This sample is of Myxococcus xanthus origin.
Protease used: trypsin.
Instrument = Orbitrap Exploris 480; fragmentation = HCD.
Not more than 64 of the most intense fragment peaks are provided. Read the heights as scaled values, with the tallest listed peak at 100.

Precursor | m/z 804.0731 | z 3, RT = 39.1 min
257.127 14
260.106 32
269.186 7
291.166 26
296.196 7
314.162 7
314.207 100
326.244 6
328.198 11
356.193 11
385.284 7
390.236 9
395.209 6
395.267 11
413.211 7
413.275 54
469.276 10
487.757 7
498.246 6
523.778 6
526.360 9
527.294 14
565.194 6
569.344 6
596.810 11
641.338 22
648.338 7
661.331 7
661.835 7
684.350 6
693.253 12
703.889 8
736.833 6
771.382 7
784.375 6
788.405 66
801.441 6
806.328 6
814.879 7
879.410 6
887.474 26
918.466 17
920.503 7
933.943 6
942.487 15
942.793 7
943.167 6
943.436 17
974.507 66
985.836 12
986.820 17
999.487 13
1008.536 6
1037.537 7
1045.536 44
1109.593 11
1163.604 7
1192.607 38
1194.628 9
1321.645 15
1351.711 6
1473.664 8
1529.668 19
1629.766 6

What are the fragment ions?
ion	m/z
int GAGA	257.127
y3	291.166
b3-H2O	296.196
b3	314.207
int IIV	326.244
a4	385.284
y4	390.236
b4-H2O	395.267
b4	413.275
y9++	487.757
int VFNH	498.246
b5	526.360
y5	527.294
y11++	596.810
y6	641.338
y12++	661.331
y12++ iso1	661.835
y13++	736.833
y7-NH3	771.382
y7	788.405
y15++	814.879
y8	887.474
y9	974.507
y10	1045.536
y11	1192.607
y12	1321.645
y14	1529.668

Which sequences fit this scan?
SIIVLGAGAVGC[Trioxidation]EFASVFNHVGSK 90%

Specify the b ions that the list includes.
b3, b4 and b5.

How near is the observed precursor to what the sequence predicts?
Calc. m/z 804.0739, error -1.0 ppm.

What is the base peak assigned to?
The signal at m/z 314.207 corresponds to b3, namely the first 3 residues (SII), charge 1+.